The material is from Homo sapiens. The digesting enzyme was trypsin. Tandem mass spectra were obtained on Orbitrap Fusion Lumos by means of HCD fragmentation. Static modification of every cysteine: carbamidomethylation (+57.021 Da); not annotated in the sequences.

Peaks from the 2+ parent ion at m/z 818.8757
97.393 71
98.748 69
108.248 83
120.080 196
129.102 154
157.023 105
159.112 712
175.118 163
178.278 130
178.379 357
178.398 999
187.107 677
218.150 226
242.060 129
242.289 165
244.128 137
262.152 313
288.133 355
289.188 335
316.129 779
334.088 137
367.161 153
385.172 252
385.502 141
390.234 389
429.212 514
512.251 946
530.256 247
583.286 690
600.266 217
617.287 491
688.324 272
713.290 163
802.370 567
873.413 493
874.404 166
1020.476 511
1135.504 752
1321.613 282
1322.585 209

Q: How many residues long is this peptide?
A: Length: 15 residues.

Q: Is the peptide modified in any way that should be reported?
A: No, there is none to report.

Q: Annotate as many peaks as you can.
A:
y10	1135.504
a2	159.112
b2	187.107
y7	802.370
b10	1020.476
y8	873.413
b6	617.287
y2	262.152
y12	1321.613
y6	688.324
b4-H2O	385.172
y5-NH3	600.266
imm(F)	120.080
y1	175.118

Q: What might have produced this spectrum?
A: SVESVDFANAPEESR (prob. 0.99)

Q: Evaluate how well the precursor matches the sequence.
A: Against the calculated m/z of 818.8761, the error is -0.5 ppm.

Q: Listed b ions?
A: b2, b6 and b10.

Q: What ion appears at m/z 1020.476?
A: Identity of m/z 1020.476: b10 - the first 10 residues (SVESVDFANA), charge 1+.